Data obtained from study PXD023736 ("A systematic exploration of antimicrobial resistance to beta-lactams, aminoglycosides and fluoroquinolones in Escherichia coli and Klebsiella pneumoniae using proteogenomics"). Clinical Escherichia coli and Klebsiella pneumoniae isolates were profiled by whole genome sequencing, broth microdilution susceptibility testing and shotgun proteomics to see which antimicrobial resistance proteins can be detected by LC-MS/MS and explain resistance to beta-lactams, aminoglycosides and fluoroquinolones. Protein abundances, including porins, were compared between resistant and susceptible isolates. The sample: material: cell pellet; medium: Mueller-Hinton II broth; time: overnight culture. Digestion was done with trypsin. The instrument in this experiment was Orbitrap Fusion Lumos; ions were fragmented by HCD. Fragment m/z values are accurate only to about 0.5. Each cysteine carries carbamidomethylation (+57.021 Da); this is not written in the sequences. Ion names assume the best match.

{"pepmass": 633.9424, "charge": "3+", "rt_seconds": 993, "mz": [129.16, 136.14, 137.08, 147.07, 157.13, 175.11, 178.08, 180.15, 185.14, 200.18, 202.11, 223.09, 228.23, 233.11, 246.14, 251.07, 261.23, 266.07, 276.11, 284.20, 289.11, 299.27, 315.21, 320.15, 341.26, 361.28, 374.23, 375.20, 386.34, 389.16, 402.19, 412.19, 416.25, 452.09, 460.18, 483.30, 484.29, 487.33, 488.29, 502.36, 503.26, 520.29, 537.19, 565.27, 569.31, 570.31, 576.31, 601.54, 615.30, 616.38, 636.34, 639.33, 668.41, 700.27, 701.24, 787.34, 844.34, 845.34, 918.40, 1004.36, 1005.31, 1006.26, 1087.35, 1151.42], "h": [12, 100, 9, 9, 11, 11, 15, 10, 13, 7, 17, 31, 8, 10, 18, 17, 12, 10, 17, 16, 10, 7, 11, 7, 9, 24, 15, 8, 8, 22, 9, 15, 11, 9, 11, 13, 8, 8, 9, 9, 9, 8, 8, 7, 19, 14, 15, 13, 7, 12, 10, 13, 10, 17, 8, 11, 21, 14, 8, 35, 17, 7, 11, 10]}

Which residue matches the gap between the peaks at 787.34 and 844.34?
Observed 57.00, residue mass 57.02, matched to glycine (G).

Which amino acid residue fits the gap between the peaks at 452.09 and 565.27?
Observed difference: 113.18. Matching residue: leucine or isoleucine (L/I). Residue mass: 113.08.

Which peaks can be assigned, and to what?
ion	m/z
y1 +K	147.07
y2 +H	284.20
y3++ +A	178.08
y4 +G	412.19
y5 +A	483.30
y7 +GC	700.27
y8 +S	787.34
y9 +G	844.34
y10 +C	1004.36
y11 +M[Oxidation]	1151.42
y11++	576.31
y13++ +AL	668.41
b2 +YS	251.07
b4 +SN	452.09
b5 +I	565.27
b6 +A	636.34
b3-H2O	320.15
a2	223.09
a5	537.19
imm Y	136.14
y7 M+1	701.24
y9 M+1	845.34
y10 M+1	1005.31

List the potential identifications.
YSSNIALM[Oxidation]CGSGCAGAHK [99%]

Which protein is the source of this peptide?
Pyruvate dehydrogenase [ubiquinone] (poxB, P07003), residues 200 to 217.

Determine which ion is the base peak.
m/z 136.14, ion imm Y, the immonium ion of tyrosine.

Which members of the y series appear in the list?
y1, y2, y3, y4, y5, y7, y8, y9, y10, y11 and y13.